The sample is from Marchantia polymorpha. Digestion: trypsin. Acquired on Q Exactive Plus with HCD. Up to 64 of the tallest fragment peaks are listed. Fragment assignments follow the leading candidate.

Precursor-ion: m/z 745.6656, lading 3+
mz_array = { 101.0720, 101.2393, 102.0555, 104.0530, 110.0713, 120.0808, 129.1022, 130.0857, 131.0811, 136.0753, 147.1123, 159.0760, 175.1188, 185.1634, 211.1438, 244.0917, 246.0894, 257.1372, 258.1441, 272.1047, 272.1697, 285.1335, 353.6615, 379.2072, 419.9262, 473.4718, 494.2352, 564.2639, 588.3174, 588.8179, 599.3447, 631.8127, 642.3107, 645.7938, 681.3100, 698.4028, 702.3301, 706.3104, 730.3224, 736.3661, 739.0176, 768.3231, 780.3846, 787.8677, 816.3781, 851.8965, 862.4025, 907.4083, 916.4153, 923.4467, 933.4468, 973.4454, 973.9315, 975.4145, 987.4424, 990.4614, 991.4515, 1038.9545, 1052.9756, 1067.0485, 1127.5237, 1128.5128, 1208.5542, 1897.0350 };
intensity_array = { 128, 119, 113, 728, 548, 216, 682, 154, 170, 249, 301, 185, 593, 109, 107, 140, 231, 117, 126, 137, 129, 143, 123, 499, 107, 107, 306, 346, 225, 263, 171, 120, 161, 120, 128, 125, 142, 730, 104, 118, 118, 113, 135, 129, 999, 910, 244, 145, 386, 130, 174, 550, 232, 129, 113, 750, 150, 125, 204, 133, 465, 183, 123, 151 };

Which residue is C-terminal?
The residue is arginine (R).

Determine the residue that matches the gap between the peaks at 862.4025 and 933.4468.
Peak-to-peak difference 71.0443; matches alanine (A), residue mass 71.0371.

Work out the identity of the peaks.
y1 (175.1188), y3 (379.2072), y4 (494.2352), y6 (706.3104), y6++ (353.6615), y8 (862.4025), y9 (933.4468), y10 (990.4614), y11 (1127.5237), y11++ (564.2639), y12++ (645.7938), y13++ (702.3301), y15++ (787.8677), y16++ (816.3781), y17++ (851.8965), y18++ (916.4153), y19++ (973.4454), y20++ (1038.9545), b2 (159.0760), y18-H2O++ (907.4083), b3-H2O (272.1047), a2 (131.0811), internal NE (244.0917), internal MN (246.0894), Imm-E (102.0555), Imm-M (104.0530), Imm-H (110.0713), Imm-F (120.0808), Imm-Y (136.0753)

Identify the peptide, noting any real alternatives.
GTMNEAGGNLYHGAGVPDDGFR
Confidence: firm

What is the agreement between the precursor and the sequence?
The theoretical value, m/z 745.6676, yields a relative error of -2.7 ppm.

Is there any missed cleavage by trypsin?
None were missed.

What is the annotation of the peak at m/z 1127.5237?
Ion y11 is the peak at m/z 1127.5237: the last 11 residues (HGAGVPDDGFR), charge 1+.